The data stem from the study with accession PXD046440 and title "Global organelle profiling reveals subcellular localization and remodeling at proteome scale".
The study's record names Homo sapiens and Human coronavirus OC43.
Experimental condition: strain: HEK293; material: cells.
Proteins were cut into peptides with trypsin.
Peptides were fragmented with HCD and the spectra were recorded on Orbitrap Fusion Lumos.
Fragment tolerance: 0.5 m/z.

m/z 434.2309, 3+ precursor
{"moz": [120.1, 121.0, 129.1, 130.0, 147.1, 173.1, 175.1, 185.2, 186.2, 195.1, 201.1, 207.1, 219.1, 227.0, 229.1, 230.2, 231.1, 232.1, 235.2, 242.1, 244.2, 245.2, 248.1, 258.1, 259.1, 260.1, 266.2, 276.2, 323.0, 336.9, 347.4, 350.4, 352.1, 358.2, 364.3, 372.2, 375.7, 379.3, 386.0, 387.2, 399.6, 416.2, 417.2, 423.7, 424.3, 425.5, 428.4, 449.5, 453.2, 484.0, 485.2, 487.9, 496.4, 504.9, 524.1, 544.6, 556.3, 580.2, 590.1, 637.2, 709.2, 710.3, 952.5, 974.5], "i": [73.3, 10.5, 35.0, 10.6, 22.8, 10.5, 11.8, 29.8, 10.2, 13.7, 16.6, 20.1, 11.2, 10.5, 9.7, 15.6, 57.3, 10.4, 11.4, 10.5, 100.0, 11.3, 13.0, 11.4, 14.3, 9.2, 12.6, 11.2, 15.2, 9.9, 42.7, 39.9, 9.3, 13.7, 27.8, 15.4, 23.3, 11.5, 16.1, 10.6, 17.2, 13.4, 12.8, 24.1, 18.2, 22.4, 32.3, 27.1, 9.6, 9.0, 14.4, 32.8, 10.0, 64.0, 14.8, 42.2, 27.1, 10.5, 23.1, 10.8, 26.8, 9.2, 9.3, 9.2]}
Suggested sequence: QFQFGHALKPQ (almost certain)
Theoretical neutral mass: 1299.6724 Da; Explained intensity: 34%; Bonds covered: 9 of 10; Source protein: Alkyldihydroxyacetonephosphate synthase, peroxisomal (AGPS, O00116); Residues: 425-435; Precursor neutral mass: 1299.671 Da; Order taken from the database: Q1-F2
Interpreted peaks: 120.1 imm(F), 129.1 y(1)-H2O+, 147.1 y(1)+, 244.2 y(2)+, 248.1 a(2)+, 259.1 b(2)-NH3+, 276.2 b(2)+, 347.4 y(6)++, 372.2 y(3)+, 375.7 y(7)++, 428.4 precursor-H2O+++, 449.5 y(8)++, 485.2 y(4)+, 556.3 y(5)+